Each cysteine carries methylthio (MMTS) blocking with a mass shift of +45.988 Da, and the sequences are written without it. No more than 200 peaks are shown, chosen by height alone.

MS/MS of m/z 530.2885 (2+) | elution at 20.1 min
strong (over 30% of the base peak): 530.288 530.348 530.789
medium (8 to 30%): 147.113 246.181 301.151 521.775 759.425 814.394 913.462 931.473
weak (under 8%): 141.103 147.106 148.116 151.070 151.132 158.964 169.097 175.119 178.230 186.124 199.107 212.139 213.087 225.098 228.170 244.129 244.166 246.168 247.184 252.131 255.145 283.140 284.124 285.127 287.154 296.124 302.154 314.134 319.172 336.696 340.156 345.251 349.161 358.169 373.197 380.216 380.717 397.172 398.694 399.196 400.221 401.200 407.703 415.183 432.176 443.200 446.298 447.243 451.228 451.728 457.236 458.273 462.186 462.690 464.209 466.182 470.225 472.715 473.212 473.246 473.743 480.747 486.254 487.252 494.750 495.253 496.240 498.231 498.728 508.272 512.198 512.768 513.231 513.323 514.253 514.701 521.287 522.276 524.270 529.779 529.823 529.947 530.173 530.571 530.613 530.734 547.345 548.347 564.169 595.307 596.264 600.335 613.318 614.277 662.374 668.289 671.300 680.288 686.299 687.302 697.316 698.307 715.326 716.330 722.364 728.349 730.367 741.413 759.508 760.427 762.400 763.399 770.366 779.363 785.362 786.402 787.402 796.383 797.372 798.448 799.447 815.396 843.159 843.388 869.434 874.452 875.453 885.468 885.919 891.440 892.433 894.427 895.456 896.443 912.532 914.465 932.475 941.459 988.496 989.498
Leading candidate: KGDPDTTVVK
P(correct): 0.99
PTMs: none
Chemical formula: C45H78N12O17
Monoisotopic mass: 1058.5608 Da
Protein's organism: Mus musculus
Measured neutral mass: 1058.562 Da
Peaks accounted for: y1 (147.113), y1 13C (148.116), b2-NH3 (169.097), b2 (186.124), DP internal (213.087), y2-H2O (228.170), y2 (246.181), y2 13C (247.184), b3-H2O (283.140), b3-NH3 (284.124), b3-NH3 13C (285.127), PDT-H2O internal (296.124), b3 (301.151), b3 13C (302.154), PDT internal (314.134), y3 (345.251), b7-H2O^2 (349.161), b7^2 (358.169), y7^2 (380.216), y7^2 13C (380.717), b8-H2O^2 (398.694), b8-H2O^2 13C (399.196), b8^2 (407.703), PDTT internal (415.183), y4 (446.298), b9^2 (457.236), b5 (513.231), PDTTV internal (514.253), prec-H2O^2 (521.287), prec-NH3^2 (521.775), prec-NH3^2 13C (522.276), prec^2 (530.288), y5 (547.345), y5 13C (548.347), b6-H2O (596.264), PDTTVV internal (613.318), b6 (614.277), y6 (662.374), b7-H2O (697.316), b7 (715.326), b7 13C (716.330), y7-H2O (741.413), y7 (759.425), y7 13C (760.427), a8 (786.402), a8 13C (787.402), b8-H2O (796.383), b8-NH3 (797.372), b8 (814.394), b8 13C (815.396), y8 (874.452), y8 13C (875.453), a9 (885.468), b9-H2O (895.456), b9-NH3 (896.443), b9 (913.462), b9 13C (914.465), y9 (931.473), y9 13C (932.475)

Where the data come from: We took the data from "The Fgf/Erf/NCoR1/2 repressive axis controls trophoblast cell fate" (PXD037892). The sample derives from Mus musculus. The study asks how Fgf/Erk signalling inhibition in mouse trophoblast stem cells turns the repressor Erf into a partner of the NCoR1/2 co-repressor complex to drive differentiation. Flag-tagged Erf or Tbl1x was pulled down from nuclear extracts of PD0325901-treated cells and interactors were identified by mass spectrometry. These two runs are Tbl1x-3xFlag pull-downs after PD treatment. Recorded for this sample: strain: TSGFP trophoblast stem cell line; material: trophoblast stem cells; genotype: Tbl1x-3xFlag overexpression; treatment: PD0325901; dose: 3 µM; extract: anti-FLAG co-immunoprecipitation of nuclear extract, on-bead digest; method: Orbitrap Fusion Lumos. Digested with trypsin. How were the ions fragmented? By HCD.